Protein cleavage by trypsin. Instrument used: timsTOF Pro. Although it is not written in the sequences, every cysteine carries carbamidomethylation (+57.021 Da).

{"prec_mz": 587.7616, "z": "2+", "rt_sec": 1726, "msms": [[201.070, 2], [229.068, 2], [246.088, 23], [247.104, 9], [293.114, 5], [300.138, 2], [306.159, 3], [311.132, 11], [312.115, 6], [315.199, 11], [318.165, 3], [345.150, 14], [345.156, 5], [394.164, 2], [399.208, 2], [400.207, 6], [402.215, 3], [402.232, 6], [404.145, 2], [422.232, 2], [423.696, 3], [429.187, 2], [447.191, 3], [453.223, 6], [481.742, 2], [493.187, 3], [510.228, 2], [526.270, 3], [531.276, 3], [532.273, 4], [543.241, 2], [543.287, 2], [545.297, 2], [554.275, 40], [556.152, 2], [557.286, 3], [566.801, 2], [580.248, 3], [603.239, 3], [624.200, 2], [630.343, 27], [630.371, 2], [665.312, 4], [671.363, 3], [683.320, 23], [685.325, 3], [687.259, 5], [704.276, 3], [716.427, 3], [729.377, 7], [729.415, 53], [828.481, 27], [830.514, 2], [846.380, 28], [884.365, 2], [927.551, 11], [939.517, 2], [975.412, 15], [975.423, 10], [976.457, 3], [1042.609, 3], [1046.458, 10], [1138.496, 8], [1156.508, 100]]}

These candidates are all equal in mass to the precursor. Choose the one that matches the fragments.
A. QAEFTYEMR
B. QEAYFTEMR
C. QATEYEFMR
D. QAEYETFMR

D

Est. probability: 0.99
Labelled peaks:
  306.159 y2
  453.223 y3
  554.275 y4
  683.320 y5
  846.380 y6
  423.696 y6++
  975.423 y7
  1046.458 y8
  665.312 y5-H2O
  311.132 b3-H2O
  312.115 b3-NH3
  603.239 b5-H2O
Another precursor seems to contribute: MNVVVVESPAK/2 at m/z 586.82, with b2 246.088, b3 345.156, y4 402.232, y5 531.276, y6 630.343, y7 729.415, y8 828.481, y9 927.551